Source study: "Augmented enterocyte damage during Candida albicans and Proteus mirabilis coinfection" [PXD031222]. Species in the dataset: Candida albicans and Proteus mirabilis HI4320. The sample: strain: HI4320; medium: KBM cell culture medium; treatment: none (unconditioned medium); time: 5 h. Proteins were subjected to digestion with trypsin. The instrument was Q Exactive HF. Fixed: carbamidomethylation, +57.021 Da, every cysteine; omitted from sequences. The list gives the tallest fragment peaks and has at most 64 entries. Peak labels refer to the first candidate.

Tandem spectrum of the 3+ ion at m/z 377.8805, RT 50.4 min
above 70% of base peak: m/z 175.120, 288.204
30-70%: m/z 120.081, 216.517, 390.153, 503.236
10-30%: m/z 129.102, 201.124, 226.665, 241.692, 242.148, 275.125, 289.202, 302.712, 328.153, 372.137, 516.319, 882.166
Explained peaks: 175.120 (y1), 288.204 (y2), 516.319 (y4), 275.125 (b2), 390.153 (b3), 503.236 (b4)
Sequence: HHDIIIDLR
Confidence in the match: 99%
Mods: none; Chemical formula: C50H82N16O14; Calculated monoisotopic mass: 1130.6196 Da; Precursor mass error: +0.0 ppm; Backbone bonds with an ion: 6 of 8; Order not shown by the fragments: I6-D7